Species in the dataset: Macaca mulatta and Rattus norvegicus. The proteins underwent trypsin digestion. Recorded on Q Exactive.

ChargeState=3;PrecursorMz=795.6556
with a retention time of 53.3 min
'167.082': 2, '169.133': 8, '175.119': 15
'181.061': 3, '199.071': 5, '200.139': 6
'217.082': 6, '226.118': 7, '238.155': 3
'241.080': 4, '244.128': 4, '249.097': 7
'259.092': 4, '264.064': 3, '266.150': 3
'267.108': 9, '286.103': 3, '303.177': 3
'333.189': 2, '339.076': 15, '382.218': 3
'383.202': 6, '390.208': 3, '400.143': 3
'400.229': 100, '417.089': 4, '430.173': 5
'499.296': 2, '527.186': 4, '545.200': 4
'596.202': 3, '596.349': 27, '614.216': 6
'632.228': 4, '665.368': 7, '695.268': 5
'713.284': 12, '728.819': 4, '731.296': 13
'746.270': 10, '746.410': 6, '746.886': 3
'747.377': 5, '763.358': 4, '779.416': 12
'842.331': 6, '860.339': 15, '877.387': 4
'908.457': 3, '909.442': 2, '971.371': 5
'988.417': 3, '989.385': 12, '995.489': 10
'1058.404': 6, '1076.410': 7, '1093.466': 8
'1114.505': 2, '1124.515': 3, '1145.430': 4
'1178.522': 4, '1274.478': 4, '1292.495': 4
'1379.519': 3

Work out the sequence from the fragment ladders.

Given a precursor m/z of 795.6556 and a charge of 3+, the neutral mass equals 2383.945 Da.

Series: y; read from: C-terminus; start: water plus a proton (19.018):
y1 175.119: +156.101 = R
y2 303.177: +128.058 = Q
y3 400.229: +97.052 = P
y4 499.296: +99.067 = V
y5 596.349: +97.053 = P
y? 877.387: +281.038 = a stretch that the mass alone does not identify
y? 1093.466: +216.079 = a mass that would fit D + T, or E + S
From the end of the y ladder to the whole peptide (MH+): 1291.49 = a stretch that the mass alone does not identify

The b ions, taken from the N-terminus, build up from a proton (1.007):
b2 267.108: +266.101 = a mass that would fit E + H
b3 430.173: +163.065 = Y
b4 545.200: +115.027 = D
b5 632.228: +87.028 = S
b6 731.296: +99.068 = V
b7 860.339: +129.043 = E
b8 989.385: +129.046 = E
b9 1076.410: +87.025 = S
b11 1292.495: +216.085 = a mass that would fit D + T, or E + S
b12 1379.519: +87.024 = S

b 1379.519 plus y 877.387 differs from the neutral mass plus two protons by 129.05 = E

The steps fix (266.101 Da)YDSVEES(216.085 Da)SE(281.038 Da)PVPQR, where a mass stands for residues that they leave open.

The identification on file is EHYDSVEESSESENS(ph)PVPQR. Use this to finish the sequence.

EH weighs 266.102, for the gap of 266.101.
SE weighs 216.075, for the gap of 216.085.
NS(ph) weighs 281.041, for the gap of 281.038.
The peptide's calculated mass is 2383.944 Da.

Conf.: near certain
Interpreted peaks:
175.119	y(1)
303.177	y(2)
400.229	y(3)
499.296	y(4)
596.349	y(5)
877.387	y(7)
1093.466	y(9)
267.108	b(2)
430.173	b(3)
545.200	b(4)
632.228	b(5)
731.296	b(6)
860.339	b(7)
989.385	b(8)
1076.410	b(9)
1292.495	b(11)
1379.519	b(12)
382.218	y(3)-H2O
383.202	y(3)-NH3
665.368	y(6)-H3PO4
333.189	y(6)-H3PO4^2+
779.416	y(7)-H3PO4
390.208	y(7)-H3PO4^2+
908.457	y(8)-H3PO4
988.417	y(8)-H2O
995.489	y(9)-H3PO4
249.097	b(2)-H2O
527.186	b(4)-H2O
614.216	b(5)-H2O
713.284	b(6)-H2O
842.331	b(7)-H2O
971.371	b(8)-H2O
1058.404	b(9)-H2O
1145.430	b(10)-H2O
1274.478	b(11)-H2O
199.071	int(ES-H2O)
217.082	int(ES)
226.118	int(PQ)
241.080	int(EE-H2O)
259.092	int(EE)